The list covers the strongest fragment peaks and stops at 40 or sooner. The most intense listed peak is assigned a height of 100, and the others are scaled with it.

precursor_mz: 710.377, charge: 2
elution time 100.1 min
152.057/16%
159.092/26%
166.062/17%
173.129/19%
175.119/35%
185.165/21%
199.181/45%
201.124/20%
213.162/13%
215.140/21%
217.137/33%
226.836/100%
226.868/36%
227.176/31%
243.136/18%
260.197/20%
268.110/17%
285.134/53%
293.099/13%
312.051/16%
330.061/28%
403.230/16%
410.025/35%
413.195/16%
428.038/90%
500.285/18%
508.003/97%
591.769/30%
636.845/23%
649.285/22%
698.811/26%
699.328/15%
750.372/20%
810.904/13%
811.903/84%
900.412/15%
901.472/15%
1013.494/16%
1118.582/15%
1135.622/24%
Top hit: FHQEMLNLFLK (99%)
Molecular formula: C67H102N16O16S
Bonds covered: 6 of 10
Observed mass: 1418.739 Da
Fragment assignments: 260.197 is y2, 285.134 is b2, 413.195 is b3, 636.845 is y10^2, 900.412 is b7, 1013.494 is b8, 1135.622 is y9

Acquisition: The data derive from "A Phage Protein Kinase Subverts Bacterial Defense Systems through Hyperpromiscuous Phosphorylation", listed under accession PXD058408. The sample analysed here came from Escherichia coli. Experimental condition: material: cells. Protease used: trypsin. Ions fragmented via HCD.